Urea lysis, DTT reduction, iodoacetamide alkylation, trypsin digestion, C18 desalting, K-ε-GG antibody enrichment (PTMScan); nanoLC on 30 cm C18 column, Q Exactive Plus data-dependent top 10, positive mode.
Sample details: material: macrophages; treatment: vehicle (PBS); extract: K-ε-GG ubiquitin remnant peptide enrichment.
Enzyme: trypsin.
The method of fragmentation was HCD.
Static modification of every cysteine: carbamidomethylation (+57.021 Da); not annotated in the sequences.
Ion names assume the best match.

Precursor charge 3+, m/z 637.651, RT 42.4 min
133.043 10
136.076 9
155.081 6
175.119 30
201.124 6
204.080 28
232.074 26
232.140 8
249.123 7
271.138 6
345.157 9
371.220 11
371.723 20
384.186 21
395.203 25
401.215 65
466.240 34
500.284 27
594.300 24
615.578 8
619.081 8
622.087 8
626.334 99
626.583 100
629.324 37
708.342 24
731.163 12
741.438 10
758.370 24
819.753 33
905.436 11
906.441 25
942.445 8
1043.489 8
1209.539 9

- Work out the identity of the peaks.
  175.119	y1
232.140	y2
395.203	y3
466.240	y4
594.300	y5
708.342	y6
942.445	y8
1043.489	y9
155.081	b2
384.186	b4
136.076	immonium Y

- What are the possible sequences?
  GPQTLK[+114.0429]ETSFNQAYGR
Reliability: secure, 99%

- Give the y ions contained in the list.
  y1, y2, y3, y4, y5, y6, y8 and y9.

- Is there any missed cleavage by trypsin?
  None.